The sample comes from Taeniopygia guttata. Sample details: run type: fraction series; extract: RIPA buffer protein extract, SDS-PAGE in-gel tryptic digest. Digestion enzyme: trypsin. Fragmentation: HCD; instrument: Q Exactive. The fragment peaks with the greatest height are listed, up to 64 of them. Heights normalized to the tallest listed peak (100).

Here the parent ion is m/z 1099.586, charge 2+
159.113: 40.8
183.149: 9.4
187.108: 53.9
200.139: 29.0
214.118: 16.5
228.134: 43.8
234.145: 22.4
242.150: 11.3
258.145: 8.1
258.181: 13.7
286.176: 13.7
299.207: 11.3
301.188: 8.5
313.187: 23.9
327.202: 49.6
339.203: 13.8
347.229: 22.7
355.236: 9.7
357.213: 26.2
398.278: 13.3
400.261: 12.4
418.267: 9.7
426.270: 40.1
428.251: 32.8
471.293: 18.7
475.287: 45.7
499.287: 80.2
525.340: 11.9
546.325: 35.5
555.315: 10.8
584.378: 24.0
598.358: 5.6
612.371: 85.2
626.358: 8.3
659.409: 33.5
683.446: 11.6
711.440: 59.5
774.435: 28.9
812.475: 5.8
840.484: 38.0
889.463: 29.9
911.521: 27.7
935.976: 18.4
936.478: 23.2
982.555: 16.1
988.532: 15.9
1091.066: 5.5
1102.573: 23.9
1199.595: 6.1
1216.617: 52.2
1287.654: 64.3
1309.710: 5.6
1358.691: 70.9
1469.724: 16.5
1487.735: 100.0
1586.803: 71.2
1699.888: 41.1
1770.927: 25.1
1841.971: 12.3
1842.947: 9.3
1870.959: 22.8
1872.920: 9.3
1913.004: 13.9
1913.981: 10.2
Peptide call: K[Carboxymethyl]VAAALVEAANNVDDLAGALSK 0.70; or other 0.30
Neutral mass: 2197.157 Da
Assignments: 159.113 -> a1+ | 214.118 -> int(NV) | 234.145 -> y2+ | 242.150 -> int(VAA) | 258.181 -> a2+ | 286.176 -> b2+ | 313.187 -> int(VAAA) | 327.202 -> int(AAAL) | 339.203 -> b3-H2O+ | 347.229 -> y3+ | 355.236 -> int(AALV) | 357.213 -> b3+ | 418.267 -> y4+ | 428.251 -> b4+ | 471.293 -> a5+ | 475.287 -> y5+ | 499.287 -> b5+ | 546.325 -> y6+ | 584.378 -> a6+ | 612.371 -> b6+ | 659.409 -> y7+ | 683.446 -> a7+ | 711.440 -> b7+ | 774.435 -> y8+ | 840.484 -> b8+ | 889.463 -> y9+ | 911.521 -> b9+ | 982.555 -> b10+ | 988.532 -> y10+ | 1091.066 -> prec-NH3++ | 1102.573 -> y11+ | 1199.595 -> y12-NH3+ | 1216.617 -> y12+ | 1287.654 -> y13+ | 1309.710 -> b13+ | 1358.691 -> y14+ | 1469.724 -> y15-H2O+ | 1487.735 -> y15+ | 1586.803 -> y16+ | 1699.888 -> y17+ | 1770.927 -> y18+ | 1841.971 -> y19+ | 1913.004 -> y20+